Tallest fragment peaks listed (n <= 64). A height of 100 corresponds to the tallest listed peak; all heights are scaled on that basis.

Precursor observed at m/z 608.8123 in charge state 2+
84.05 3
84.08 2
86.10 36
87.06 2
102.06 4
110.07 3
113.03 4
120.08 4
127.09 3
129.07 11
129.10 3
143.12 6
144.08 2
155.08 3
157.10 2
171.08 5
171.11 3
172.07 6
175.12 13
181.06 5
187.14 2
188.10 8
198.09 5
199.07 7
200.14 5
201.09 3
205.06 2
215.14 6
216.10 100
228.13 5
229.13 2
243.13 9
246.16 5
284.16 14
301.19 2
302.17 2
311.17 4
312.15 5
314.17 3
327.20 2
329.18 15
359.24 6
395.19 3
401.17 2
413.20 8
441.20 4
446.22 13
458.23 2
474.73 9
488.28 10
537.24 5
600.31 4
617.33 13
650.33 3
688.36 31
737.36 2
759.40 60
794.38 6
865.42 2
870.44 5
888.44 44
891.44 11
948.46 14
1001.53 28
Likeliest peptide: TNLEAAEEIAR 99%
Modifications: none | Molecular formula: C50H85N15O20 | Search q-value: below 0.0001 | Protein match: Ribonuclease E (rne, A1B6A5) | Location: 442-452 | Observed mass: 1215.610 Da | Stretches of unproven order: T1-N2
Peak labels:
175.12 → y1
246.16 → y2
359.24 → y3
488.28 → y4
617.33 → y5
688.36 → y6
759.40 → y7
888.44 → y8
1001.53 → y9
216.10 → b2
329.18 → b3
458.23 → b4
229.13 → y2-NH3
870.44 → y8-H2O
198.09 → b2-H2O
199.07 → b2-NH3
311.17 → b3-H2O
312.15 → b3-NH3
441.20 → b4-NH3
188.10 → a2
301.19 → a3
200.14 → int NL-CO
201.09 → int EA
215.14 → int LE-CO
228.13 → int NL
243.13 → int LE
314.17 → int LEA
401.17 → int EAAE
84.05 → imm(E-H2O)
86.10 → imm(L/I)
87.06 → imm(N)
102.06 → imm(E)
Probable co-eluting peptide: VGIGPGSIC(+57.02)TTR/2 at m/z 609.32, with b2 157.10, b4 327.20, y4 537.24, y5 650.33, y6 737.36, y7 794.38, y8 891.44, y9 948.46

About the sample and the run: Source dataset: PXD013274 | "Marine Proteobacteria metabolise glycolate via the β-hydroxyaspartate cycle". Sample from Paracoccus denitrificans PD1222. The proteins had been digested by trypsin. Instrument used: Q Exactive.